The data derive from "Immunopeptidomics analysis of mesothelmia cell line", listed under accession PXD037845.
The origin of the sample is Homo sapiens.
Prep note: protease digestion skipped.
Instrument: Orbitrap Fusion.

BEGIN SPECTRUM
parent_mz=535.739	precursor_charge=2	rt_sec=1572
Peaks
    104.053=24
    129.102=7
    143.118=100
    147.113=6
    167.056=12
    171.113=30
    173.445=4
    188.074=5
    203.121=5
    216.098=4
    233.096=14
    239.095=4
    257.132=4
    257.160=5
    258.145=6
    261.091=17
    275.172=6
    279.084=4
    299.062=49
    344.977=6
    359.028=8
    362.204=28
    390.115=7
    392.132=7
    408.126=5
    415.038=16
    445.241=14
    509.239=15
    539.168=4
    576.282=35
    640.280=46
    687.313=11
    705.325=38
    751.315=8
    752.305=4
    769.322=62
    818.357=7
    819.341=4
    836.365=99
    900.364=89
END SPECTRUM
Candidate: AVMEMM[Oxidation]SQK - almost certain, 98%
PTMs: oxidation on M6
Molecular formula: C42H75N11O15S3
Explained intensity: 83%
Bond coverage: 7 of 8
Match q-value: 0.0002
Protein: Prefoldin subunit 5 (PFDN5, Q99471)
Protein positions: 130-138
Precursor neutral mass: 1069.463 Da
Fragment annotation:
- 147.113: y1
- 275.172: y2
- 362.204: y3
- 509.239: y4
- 640.280: y5
- 769.322: y6
- 900.364: y7
- 171.113: b2
- 129.102: y1-H2O
- 257.160: y2-H2O
- 258.145: y2-NH3
- 445.241: y4-CH4SO
- 576.282: y5-CH4SO
- 705.325: y6-CH4SO
- 751.315: y6-H2O
- 836.365: y7-CH4SO
- 143.118: a2
- 216.098: SQ internal
- 233.096: ME-CO internal
- 261.091: ME internal
- 279.084: MM[Oxidation] internal
- 390.115: EMM[Oxidation]-H2O internal
- 392.132: MEM internal
- 408.126: EMM[Oxidation] internal
- 539.168: MEMM[Oxidation] internal
- 104.053: imm. M